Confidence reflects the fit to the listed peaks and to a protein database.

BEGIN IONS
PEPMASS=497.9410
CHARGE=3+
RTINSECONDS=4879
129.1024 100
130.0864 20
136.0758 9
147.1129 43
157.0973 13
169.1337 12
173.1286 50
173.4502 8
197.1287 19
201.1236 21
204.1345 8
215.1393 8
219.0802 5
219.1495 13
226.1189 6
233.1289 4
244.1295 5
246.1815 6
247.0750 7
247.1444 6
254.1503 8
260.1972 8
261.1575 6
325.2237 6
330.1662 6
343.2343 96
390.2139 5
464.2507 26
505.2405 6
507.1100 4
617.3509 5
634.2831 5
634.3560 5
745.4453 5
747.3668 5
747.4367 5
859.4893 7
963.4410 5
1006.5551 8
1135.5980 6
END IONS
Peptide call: GVSLEFNKDELIK, confident, 99%
Elemental formula: C67H110N16O22 | Monoisotopic mass: 1490.7981 Da | Precursor mass error: +2.1 ppm | Share of listed intensity explained: 42% | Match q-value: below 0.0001 | Species: Fusobacterium nucleatum | Observed mass: 1490.801 Da
Fragment ions: 129.1024 (a2) | 130.0864 (y1-NH3) | 147.1129 (y1) | 157.0973 (b2) | 226.1189 (b3-H2O) | 244.1295 (b3) | 260.1972 (y2) | 330.1662 (internal SLE) | 390.2139 (internal FNK) | 505.2405 (internal FNKD) | 617.3509 (y5) | 745.4453 (y6) | 747.3668 (b7) | 859.4893 (y7) | 1006.5551 (y8) | 1135.5980 (y9)

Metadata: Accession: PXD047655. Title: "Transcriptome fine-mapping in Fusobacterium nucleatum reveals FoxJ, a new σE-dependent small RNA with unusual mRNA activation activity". The sample was taken from Fusobacterium nucleatum subsp. nucleatum ATCC 23726. Sample details: strain: ATCC 23726; material: cells; genome: NZ_CP028109.1. The protein sample was treated with trypsin for digestion. Fragmentation by HCD; spectra measured on Orbitrap Fusion.